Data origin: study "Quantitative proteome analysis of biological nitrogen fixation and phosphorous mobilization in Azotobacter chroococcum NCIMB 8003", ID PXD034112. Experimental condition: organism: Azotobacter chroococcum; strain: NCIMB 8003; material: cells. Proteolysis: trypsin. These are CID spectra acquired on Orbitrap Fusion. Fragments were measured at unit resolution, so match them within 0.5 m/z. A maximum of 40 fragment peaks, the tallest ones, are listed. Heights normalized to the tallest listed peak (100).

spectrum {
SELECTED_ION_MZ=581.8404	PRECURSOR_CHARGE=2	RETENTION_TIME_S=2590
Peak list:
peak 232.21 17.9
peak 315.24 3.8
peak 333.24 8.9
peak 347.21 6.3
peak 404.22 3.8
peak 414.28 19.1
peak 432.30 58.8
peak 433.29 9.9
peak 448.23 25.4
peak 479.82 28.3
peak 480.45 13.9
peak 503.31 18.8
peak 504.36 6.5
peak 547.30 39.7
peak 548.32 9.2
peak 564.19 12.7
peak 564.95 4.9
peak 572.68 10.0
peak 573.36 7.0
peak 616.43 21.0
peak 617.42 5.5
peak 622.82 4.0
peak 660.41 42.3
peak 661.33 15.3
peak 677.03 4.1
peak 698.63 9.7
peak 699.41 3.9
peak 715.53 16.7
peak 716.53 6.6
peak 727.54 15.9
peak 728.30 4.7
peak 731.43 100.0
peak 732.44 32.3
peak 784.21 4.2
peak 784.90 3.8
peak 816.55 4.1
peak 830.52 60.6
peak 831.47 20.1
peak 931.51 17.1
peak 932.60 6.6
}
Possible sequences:
1. GFKVALVTDGR, probability 99%
Elemental formula: C52H87N15O15 | Theoretical neutral mass: 1161.6506 Da | Share of listed intensity explained: 87% | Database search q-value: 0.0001 | Observed mass: 1161.666 Da | Stretches of unproven order: G1-F2, G10-R11
Explained peaks: y2 = 232.21, b3-18 = 315.24, b3 = 333.24, y3 = 347.21, a4 = 404.22, b4-18 = 414.28, b4 = 432.30, b4 13C = 433.29, y4 = 448.23, y9^2 = 479.82, b5 = 503.31, b5 13C = 504.36, y5 = 547.30, y5 13C = 548.32, p-18^2 = 572.68, b6 = 616.43, b6 13C = 617.42, y6 = 660.41, y6 13C = 661.33, b7 = 715.53, b7 13C = 716.53, y7 = 731.43, y7 13C = 732.44, b8 = 816.55, y8 = 830.52, y8 13C = 831.47, b9 = 931.51, b9 13C = 932.60